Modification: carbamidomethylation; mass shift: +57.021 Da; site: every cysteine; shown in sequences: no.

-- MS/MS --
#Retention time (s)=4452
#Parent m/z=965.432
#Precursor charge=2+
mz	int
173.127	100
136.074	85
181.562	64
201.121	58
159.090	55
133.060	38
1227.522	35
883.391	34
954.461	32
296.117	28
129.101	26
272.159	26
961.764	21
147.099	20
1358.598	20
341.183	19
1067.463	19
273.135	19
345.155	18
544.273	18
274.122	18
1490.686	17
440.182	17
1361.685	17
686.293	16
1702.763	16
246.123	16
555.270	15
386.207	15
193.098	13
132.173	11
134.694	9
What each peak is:
* 133.060 = y1 +N
* 440.182 = y4 +SGY
* 883.391 = y7 +KWE
* 1227.522 = y10 +CLA
* 1358.598 = y11 +M
* 201.121 = b2 +SL
* 272.159 = b3 +A
* 386.207 = b4 +N
* 1490.686 = b12
* 686.293 = b6-NH3
* 173.127 = a2
* 274.122 = internal CL
* 345.155 = internal CLA
* 136.074 = immonium Y
* 159.090 = immonium W
Peptide candidates:
  SLANWMCLAKWESGYN 99%
PTMs: only the fixed ones
Formula: C86H124N22O25S2
Theoretical neutral mass: 1928.8549 Da
Bond coverage: 8 of 15
Species: Homo sapiens
Order taken from the database: S1-L2, C7-A9, K10-E12, S13-Y15

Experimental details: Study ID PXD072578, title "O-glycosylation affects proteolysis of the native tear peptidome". Organism(s): Homo sapiens. Digestion: none; peptides measured without protease treatment. The peptide ions were fragmented by HCD; the mass spectrometer was Orbitrap Eclipse.